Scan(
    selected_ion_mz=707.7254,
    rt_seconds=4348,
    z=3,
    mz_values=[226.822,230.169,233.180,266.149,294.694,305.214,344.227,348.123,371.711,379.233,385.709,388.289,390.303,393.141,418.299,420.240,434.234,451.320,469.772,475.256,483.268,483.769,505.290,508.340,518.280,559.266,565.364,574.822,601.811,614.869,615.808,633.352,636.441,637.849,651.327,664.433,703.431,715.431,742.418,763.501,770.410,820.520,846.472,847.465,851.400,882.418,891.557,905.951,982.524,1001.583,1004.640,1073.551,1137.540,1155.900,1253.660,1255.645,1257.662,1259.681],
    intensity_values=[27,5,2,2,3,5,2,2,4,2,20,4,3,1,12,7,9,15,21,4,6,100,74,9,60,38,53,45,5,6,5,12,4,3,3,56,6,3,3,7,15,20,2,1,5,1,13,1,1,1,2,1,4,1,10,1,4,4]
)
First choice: (tmtpro)-DVNHPVC(triox)LAGVVGGK(tmtpro), probable
Calculated mass: 2120.1545 Da | Share of listed intensity explained: 54% | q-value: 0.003 | From protein: Phenylalanine--tRNA ligase beta subunit (pheT, Q6MMJ1) | Precursor neutral mass: 2120.154 Da | Order not fixed by the main ion series: V2-N3
Marked peaks:
451.32 → y1 +K(tmtpro)
508.34 → y2 +G
565.36 → y3 +G
664.43 → y4 +V
763.50 → y5 +V
820.52 → y6 +G
891.56 → y7 +A
1004.64 → y8 +L
420.24 → b1 +(tmtpro)-D
633.35 → b3 +VN
770.41 → b4 +H
385.71 → b4 2+
434.23 → b5 2+ +P
483.77 → b6 2+ +V
559.27 → b7 2+ +C(triox)
615.81 → b8 2+ +L
651.33 → b9 2+ +A
475.26 → b6-NH3 2+
742.42 → a4
348.12 → int PVC(triox)
393.14 → int C(triox)LAG
305.21 → tag ion

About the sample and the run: Protease: trypsin. Acquisition instrument: Orbitrap Fusion Lumos.